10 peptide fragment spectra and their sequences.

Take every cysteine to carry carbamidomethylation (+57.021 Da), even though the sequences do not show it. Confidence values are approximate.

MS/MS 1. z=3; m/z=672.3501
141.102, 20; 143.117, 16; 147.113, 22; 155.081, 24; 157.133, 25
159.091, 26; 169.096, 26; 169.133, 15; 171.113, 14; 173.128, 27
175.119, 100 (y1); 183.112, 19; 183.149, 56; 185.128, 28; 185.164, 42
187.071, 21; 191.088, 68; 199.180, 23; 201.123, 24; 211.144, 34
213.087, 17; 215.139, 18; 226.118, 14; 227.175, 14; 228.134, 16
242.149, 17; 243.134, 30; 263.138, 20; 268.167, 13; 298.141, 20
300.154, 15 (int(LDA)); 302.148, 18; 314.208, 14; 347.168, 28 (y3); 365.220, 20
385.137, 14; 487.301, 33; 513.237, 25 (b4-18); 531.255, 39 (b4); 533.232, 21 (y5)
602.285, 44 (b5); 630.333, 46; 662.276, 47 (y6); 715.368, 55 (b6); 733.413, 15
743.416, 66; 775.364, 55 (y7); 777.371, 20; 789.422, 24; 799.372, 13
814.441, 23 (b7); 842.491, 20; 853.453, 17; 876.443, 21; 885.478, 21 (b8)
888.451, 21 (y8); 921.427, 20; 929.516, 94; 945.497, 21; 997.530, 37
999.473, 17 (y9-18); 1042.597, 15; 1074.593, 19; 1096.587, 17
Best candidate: (+26)-EFLDALVALELLEADGDR
Certainty: fairly high, 90%
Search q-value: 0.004

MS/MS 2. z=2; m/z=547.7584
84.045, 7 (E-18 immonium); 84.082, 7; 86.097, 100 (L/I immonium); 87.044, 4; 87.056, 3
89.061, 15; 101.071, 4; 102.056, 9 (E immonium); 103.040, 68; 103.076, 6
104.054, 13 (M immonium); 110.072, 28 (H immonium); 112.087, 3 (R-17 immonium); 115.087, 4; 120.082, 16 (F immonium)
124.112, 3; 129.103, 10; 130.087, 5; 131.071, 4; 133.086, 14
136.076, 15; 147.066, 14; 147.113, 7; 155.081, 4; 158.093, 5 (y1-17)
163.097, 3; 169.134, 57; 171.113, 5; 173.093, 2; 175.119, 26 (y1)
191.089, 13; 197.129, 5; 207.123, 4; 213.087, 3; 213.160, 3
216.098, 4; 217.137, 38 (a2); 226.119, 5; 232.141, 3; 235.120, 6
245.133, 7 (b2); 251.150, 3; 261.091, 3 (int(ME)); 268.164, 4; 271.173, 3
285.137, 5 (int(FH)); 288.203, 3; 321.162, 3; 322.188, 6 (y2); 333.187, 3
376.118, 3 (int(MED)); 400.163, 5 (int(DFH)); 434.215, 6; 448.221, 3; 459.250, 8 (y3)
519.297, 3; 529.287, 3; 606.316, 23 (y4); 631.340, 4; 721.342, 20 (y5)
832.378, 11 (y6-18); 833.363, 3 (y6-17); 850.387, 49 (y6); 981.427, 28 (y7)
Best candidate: LMEDFHFR
Certainty: high, 99%
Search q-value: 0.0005 | Specificity: one end was not made by the enzyme

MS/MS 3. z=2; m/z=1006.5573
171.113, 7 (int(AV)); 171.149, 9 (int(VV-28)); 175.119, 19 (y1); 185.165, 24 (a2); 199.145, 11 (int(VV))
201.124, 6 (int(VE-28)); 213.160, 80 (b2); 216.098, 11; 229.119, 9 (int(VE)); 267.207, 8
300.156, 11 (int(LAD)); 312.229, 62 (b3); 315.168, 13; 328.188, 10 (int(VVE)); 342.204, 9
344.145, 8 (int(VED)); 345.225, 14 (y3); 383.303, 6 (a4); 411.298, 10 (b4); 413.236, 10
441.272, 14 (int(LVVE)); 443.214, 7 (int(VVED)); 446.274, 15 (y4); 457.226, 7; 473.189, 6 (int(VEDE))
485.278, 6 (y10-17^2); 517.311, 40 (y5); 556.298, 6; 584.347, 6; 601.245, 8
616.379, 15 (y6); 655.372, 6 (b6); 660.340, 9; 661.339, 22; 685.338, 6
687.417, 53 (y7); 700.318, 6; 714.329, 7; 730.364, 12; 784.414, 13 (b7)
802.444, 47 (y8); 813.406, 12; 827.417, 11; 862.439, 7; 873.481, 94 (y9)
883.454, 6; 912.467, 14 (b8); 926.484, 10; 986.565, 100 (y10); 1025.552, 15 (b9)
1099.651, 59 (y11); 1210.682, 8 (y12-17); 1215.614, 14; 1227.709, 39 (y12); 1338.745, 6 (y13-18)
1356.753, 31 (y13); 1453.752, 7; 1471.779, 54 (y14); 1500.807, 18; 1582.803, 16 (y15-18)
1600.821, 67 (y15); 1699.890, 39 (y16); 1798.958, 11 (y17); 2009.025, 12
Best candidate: VLVVEDEQLLADAVATGLR as its M+1 isotope
Certainty: high, 99%
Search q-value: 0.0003

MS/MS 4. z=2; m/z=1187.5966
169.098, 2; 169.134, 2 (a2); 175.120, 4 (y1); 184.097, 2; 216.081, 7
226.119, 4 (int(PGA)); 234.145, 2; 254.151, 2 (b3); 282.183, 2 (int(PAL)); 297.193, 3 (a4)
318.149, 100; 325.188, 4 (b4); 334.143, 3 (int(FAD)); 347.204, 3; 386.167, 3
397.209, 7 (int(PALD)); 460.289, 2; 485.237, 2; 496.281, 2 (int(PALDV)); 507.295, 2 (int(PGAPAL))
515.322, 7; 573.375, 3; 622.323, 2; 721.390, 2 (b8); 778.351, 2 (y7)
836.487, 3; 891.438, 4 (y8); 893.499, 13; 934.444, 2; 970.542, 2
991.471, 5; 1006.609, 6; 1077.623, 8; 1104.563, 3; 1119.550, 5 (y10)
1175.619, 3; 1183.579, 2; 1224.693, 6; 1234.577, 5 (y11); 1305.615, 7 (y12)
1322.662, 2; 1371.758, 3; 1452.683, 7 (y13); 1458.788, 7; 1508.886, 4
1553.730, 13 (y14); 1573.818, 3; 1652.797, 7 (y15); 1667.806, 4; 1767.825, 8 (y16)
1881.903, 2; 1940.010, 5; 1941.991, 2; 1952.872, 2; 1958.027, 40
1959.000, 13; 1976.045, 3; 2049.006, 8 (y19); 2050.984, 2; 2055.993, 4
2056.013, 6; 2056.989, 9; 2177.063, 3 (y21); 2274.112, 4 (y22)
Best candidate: VPGAPALDVTFADIDITNGMAER as its M+1 isotope
Certainty: high, 99%
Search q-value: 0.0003

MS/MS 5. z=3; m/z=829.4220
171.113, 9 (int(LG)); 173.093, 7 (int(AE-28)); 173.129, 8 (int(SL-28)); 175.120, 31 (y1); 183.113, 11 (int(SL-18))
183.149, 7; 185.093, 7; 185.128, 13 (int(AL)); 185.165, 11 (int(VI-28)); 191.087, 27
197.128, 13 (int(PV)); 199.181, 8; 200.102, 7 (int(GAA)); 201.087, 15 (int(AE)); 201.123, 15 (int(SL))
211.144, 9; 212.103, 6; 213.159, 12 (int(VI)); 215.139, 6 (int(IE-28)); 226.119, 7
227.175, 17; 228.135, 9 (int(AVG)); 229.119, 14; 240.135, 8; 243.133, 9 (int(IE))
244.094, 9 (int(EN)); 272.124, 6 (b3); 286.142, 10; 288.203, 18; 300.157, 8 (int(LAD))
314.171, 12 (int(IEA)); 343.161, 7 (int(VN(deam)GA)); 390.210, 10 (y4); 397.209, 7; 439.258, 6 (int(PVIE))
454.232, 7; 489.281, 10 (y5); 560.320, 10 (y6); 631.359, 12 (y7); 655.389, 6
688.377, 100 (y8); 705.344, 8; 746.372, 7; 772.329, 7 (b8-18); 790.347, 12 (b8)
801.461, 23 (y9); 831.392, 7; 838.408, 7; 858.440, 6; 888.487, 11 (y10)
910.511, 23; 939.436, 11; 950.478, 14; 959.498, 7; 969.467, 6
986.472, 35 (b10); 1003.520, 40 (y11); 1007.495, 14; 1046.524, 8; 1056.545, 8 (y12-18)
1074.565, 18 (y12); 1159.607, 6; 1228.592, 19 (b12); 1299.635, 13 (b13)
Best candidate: GVN(deam)GAENFPVIEALADSLGAAVGASR
Certainty: fairly high, 90%
Could also be: GVNGAEN(deam)FPVIEALADSLGAAVGASR, very low, 5%
Positional isomers that this scan does not fully resolve.

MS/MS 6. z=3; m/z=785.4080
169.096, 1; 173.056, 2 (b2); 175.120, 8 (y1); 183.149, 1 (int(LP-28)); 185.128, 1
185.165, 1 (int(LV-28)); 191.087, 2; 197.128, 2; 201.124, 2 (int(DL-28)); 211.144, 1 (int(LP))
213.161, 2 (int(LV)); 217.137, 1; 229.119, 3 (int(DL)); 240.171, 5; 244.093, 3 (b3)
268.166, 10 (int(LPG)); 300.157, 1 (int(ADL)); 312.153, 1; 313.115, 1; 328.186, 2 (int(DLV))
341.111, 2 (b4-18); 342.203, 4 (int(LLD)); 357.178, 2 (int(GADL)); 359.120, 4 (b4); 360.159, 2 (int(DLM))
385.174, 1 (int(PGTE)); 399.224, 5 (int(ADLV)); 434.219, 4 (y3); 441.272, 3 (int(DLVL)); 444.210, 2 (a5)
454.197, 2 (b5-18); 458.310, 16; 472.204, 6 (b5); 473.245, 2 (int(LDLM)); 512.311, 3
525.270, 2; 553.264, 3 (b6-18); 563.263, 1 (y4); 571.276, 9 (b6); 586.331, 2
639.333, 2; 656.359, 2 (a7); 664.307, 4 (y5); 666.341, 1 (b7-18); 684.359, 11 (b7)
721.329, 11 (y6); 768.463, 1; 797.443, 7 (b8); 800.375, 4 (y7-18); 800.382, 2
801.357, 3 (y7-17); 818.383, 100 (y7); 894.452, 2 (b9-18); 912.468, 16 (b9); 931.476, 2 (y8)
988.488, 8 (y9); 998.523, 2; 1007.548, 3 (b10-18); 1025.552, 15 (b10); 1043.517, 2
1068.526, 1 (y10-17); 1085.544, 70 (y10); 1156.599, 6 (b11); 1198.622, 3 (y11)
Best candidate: N(deam)GADLVLLDLMLPGLPGTEVCR
Certainty: high, 99%
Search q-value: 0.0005

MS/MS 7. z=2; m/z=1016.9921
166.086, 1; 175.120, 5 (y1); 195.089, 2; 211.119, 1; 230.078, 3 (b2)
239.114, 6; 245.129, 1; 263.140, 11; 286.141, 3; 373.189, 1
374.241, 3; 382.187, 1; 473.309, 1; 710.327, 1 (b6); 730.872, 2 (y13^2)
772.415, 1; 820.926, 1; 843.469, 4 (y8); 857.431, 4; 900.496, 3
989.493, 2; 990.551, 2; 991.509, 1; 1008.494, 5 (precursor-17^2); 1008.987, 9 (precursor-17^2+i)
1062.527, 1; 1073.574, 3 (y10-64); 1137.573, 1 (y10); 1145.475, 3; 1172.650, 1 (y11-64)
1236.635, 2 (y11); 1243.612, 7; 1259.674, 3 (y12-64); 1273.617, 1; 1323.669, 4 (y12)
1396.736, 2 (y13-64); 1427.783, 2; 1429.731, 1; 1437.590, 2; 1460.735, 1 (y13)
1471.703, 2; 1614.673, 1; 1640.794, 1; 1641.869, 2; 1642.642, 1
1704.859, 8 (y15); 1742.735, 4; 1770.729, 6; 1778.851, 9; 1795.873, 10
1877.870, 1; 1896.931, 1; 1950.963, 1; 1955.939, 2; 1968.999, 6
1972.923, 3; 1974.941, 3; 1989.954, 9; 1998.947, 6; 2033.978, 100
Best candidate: DNVPFHSVM(ox)FPATQLGTR
Certainty: fairly high, 90%

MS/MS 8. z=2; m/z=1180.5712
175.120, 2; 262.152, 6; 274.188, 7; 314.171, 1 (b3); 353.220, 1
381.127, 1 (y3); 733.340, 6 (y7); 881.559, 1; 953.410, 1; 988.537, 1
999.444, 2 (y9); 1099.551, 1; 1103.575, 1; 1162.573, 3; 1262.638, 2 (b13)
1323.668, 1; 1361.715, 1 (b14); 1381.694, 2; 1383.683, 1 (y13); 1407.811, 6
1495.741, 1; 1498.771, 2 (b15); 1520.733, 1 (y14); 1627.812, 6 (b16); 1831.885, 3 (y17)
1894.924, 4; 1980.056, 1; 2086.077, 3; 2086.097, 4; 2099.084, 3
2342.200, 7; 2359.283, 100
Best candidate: VVDAGSPDVHSVVVHEPVGVCAM
Certainty: fairly high, 90%
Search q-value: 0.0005 | Specificity: one end was not made by the enzyme

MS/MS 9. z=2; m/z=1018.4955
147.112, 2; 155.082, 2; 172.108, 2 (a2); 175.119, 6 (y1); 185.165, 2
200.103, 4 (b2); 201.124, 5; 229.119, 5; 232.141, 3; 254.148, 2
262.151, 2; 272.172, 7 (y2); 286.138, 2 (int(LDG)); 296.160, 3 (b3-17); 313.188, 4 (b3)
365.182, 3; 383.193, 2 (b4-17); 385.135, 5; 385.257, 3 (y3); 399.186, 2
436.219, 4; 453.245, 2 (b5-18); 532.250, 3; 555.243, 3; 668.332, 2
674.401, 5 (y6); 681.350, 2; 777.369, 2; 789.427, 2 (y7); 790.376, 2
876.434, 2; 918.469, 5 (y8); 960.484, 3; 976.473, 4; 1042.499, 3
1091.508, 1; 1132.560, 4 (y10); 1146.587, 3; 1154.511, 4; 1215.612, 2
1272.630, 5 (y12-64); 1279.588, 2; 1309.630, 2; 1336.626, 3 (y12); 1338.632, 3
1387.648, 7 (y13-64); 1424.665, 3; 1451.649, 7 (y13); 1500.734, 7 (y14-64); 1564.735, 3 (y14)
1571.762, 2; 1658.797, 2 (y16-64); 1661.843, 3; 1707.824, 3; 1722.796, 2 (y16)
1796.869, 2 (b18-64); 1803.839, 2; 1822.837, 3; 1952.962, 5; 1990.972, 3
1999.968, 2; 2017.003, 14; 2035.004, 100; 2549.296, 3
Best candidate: QALSALDGM(ox)DVEDAAFLPR as its M+1 isotope
Certainty: high, 99%
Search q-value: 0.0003

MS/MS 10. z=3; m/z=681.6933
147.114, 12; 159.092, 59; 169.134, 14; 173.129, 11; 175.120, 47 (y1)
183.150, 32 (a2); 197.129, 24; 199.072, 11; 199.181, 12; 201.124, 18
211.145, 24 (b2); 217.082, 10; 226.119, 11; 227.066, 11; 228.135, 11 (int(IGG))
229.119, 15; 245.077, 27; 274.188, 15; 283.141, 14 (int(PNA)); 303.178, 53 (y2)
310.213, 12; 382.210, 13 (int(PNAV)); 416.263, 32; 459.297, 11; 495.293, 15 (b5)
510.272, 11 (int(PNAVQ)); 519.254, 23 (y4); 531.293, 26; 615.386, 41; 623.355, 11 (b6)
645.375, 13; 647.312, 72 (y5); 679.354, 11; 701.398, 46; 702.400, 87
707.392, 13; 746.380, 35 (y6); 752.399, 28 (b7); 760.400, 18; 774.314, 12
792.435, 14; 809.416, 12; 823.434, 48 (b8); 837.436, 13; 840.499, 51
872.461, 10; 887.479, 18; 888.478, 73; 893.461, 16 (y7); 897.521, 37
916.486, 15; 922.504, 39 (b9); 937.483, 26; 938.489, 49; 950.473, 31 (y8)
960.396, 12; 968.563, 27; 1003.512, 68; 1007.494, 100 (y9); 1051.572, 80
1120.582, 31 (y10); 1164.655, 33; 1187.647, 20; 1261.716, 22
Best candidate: LPNAVQEAVIGGFVQTDQR as its M+1 isotope
Certainty: high, 99%
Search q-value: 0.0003

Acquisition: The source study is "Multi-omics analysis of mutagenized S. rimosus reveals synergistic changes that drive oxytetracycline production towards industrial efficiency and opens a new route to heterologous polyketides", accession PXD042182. The biological material was derived from Streptomyces rimosus subsp. rimosus. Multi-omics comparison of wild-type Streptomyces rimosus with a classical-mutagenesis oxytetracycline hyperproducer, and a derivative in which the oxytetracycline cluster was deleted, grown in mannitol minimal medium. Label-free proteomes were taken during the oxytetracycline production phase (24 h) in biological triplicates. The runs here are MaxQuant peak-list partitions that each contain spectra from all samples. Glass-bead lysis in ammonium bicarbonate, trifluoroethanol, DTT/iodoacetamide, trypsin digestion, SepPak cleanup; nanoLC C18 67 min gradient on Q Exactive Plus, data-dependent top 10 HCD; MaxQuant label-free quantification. Digestion: trypsin. Fragments with a clear isotope pattern were recalculated as singly charged ions.